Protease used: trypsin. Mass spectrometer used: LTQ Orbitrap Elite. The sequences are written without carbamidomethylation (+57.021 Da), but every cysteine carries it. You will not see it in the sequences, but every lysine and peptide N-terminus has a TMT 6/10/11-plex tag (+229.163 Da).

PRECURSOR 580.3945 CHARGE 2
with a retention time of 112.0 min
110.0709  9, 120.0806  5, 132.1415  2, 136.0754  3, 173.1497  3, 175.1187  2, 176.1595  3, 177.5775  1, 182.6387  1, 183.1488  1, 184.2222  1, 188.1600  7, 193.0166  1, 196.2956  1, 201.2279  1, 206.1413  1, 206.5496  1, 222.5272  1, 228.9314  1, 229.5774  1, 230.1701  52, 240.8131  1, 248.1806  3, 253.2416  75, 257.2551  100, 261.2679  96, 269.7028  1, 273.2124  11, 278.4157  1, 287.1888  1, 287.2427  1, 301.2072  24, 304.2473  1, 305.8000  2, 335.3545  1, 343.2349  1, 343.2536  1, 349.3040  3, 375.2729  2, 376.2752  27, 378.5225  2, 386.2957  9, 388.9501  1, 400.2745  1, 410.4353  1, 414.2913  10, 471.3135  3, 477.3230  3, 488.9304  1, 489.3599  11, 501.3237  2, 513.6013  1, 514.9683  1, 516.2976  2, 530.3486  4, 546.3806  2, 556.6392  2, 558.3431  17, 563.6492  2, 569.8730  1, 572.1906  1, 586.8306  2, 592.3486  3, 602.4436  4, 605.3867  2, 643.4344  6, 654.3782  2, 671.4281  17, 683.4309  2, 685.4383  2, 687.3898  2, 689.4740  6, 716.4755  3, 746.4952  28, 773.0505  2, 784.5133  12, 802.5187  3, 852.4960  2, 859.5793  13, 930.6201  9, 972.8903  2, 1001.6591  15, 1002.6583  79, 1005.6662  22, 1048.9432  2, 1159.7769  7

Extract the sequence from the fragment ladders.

The precursor ion at m/z 580.3945 carries charge 2+, so its neutral mass is 1158.774 Da.

y ladder, read from the C-terminal end, beginning with water plus a proton (19.018):
y1 376.2752: +357.2574 = K(+229.16)
y2 489.3599: +113.0847 = L/I
y3 602.4436: +113.0837 = L/I
y4 689.4740: +87.0304 = S
y5 746.4952: +57.0212 = G
y6 859.5793: +113.0841 = L/I
MH+ minus the last y ion: 300.20 = A with the terminal +229.16

b series (read from the N-terminus; start 1.007, a proton):
b1 301.2072: +300.1999 = A with the terminal +229.16
b2 414.2913: +113.0841 = L/I
b3 471.3135: +57.0222 = G
b4 558.3431: +87.0296 = S
b5 671.4281: +113.0850 = L/I
b6 784.5133: +113.0852 = L/I
From the end of the b ladder to the whole peptide (MH+, less water): 357.26 = K(+229.16)

AIGSIIK matches; calculated mass 1158.774 Da. Caveat: nothing in these steps tells L from I.

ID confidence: firm, 99%
Peak assignments: 376.2752 (y1) | 489.3599 (y2) | 602.4436 (y3) | 689.4740 (y4) | 746.4952 (y5) | 859.5793 (y6) | 301.2072 (b1) | 414.2913 (b2) | 471.3135 (b3) | 558.3431 (b4) | 671.4281 (b5) | 784.5133 (b6) | 273.2124 (a1) | 386.2957 (a2) | 530.3486 (a4) | 643.4344 (a5) | 1159.7769 (prec) | 230.1701 (tag ion)